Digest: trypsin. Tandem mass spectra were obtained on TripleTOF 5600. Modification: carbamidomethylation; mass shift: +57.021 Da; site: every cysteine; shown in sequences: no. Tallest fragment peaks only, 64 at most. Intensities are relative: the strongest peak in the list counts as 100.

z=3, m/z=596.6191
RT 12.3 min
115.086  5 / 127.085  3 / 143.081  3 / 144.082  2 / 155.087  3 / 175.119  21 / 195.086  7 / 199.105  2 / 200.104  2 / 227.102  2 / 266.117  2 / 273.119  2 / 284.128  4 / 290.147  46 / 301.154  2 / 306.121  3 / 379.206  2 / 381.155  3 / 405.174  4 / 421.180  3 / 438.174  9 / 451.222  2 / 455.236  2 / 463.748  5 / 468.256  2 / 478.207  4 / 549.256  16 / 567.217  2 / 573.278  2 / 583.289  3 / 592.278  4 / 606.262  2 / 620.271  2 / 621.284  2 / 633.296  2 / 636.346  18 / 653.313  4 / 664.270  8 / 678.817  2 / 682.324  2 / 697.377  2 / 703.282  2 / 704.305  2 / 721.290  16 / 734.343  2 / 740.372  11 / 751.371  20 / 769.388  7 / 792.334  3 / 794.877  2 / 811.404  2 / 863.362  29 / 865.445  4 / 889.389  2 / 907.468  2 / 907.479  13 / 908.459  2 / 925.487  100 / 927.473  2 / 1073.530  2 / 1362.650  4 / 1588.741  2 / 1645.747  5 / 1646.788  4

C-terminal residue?
Arginine (R).

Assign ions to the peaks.
y1+ +R (175.119) | y2+ +D (290.147) | y3+ +D (405.174) | y6++ +PVR (379.206) | y8+ +PA (925.487) | y11++ +HQD (653.313) | y12+ +G (1362.650) | y14+ +PE (1588.741) | y14++ (794.877) | y15+ +G (1645.747) | b2+ +AA (143.081) | b3+ +G (200.104) | b7+ (620.271) | b9+ +QD (863.362) | y2-NH3+ (273.119) | y6-NH3+ (740.372) | y7-NH3+ (811.404) | y8-H2O+ (907.479) | y8-NH3+ (908.459) | a2+ (115.086) | internal GH (195.086) | internal PE (227.102) | internal PEGH (421.180) | internal GHQD (438.174) | internal PVRD (468.256) | internal HQDP (478.207) | internal PAPVRD (636.346) | internal PEGHQD (664.270)

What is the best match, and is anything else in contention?
AAGPEGHQDPAPVRDDR - very strong

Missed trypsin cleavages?
1 in total, after R14.

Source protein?
Gap junction alpha-3 protein (GJA3, P41987), residues 116 to 132.